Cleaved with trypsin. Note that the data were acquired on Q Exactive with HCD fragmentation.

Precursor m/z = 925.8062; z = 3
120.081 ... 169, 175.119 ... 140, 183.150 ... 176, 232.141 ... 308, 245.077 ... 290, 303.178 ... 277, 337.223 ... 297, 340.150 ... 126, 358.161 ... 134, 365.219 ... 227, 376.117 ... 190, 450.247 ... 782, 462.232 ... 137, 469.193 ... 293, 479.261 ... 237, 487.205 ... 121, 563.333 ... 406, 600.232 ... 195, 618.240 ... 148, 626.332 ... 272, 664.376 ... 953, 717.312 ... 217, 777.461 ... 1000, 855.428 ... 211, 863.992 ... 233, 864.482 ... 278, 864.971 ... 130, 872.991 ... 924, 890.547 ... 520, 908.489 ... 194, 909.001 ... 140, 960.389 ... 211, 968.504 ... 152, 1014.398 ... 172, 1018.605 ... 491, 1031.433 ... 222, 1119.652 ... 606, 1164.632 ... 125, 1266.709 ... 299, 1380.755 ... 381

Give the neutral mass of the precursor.
The calculation (m/z − 1.00728) × 3 returns 2774.397 Da.

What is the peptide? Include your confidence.
ELDEMVNEAPGPINFTQLLTLFAGR [secure, 99%]

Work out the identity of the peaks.
120.081 imm(F); 175.119 y1; 232.141 y2; 245.077 int. DE; 303.178 y3; 340.150 b3-H2O; 358.161 b3; 365.219 int. PGPI; 376.117 int. DEM; 450.247 y4; 469.193 b4-H2O; 479.261 int. PGPIN; 487.205 b4; 563.333 y5; 600.232 b5-H2O; 618.240 b5; 626.332 int. PGPINF; 664.376 y6; 717.312 b6; 777.461 y7; 863.992 y16-H2O++; 864.482 y16-NH3++; 872.991 y16++; 890.547 y8; 960.389 b8; 1014.398 b9-NH3; 1018.605 y9; 1031.433 b9; 1119.652 y10; 1266.709 y11; 1380.755 y12